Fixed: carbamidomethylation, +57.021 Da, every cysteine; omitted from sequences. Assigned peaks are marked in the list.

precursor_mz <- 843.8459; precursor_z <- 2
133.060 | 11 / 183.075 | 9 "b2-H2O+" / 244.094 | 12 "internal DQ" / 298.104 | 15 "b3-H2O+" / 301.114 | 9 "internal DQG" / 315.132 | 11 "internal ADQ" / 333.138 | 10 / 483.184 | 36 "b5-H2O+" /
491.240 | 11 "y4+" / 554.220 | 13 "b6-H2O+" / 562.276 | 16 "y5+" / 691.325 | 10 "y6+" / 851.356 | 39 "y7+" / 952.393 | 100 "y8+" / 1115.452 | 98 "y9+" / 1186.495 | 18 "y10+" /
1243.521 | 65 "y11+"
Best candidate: EADQGAYTCEAMNAR
Match confidence: 99%
Also possible: none
Modified residues: only the fixed ones | Theoretical neutral mass: 1685.6774 Da | Backbone bonds with an ion: 8 of 14

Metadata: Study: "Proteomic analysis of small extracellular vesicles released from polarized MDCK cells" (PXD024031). In terms of species, the sample is from Canis lupus familiaris. The sample: strain: MDCK; material: small extracellular vesicles (100,000 g pellet) from conditioned medium; medium: culture medium without fetal bovine serum. Digestion: trypsin. Tandem mass spectra were obtained on Q Exactive.